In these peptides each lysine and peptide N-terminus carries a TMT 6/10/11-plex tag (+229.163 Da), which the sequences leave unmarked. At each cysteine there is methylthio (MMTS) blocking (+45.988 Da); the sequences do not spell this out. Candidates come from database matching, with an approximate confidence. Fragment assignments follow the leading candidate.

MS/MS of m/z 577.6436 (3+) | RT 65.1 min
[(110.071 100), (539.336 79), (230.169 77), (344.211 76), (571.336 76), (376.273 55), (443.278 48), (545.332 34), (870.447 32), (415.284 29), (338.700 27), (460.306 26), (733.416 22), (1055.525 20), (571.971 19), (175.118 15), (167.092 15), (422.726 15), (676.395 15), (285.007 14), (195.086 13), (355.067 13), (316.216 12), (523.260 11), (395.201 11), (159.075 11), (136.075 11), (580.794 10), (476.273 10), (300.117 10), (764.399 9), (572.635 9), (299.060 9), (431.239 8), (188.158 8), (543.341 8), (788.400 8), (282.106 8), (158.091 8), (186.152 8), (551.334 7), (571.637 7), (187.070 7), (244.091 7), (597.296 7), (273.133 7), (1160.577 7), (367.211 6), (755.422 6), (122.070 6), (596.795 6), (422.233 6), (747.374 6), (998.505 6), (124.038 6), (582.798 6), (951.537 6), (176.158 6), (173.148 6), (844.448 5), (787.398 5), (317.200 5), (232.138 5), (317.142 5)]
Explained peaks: 110.071 H immonium, 136.075 Y immonium, 167.092 int. GH-CO, 195.086 int. GH, 230.169 whole tag, 244.091 int. DQ, 282.106 int. PSD-H2O, 300.117 int. PSD, 316.216 a1, 338.700 y3 2+, 344.211 b1, 367.211 y4 2+, 376.273 y1, 415.284 a2, 422.726 y5-NH3 2+, 431.239 y5 2+, 443.278 b2, 523.260 y7-H2O 2+, 539.336 y2, 543.341 a3, 571.336 b3, 571.637 prec-H2O 3+, 571.971 prec-NH3 3+, 580.794 y8 2+, 596.795 b9 2+, 597.296 b9 2+ isotope, 676.395 y3, 733.416 y4, 755.422 b5, 844.448 y5-NH3, 870.447 b6, 998.505 b7, 1055.525 b8, 1160.577 y8
Hits: {"NVQPSDQGHYK": "near certain, 99%"}
Modifications: only the fixed ones
Bond coverage: 9 of 10
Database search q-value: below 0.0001
Observed mass: 1729.909 Da
Order not shown by the fragments: P4-S5

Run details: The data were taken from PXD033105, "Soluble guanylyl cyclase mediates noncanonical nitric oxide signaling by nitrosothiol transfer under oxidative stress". The study covers Mus musculus and Rattus norvegicus. Enzyme: trypsin. Data were collected on Q Exactive HF.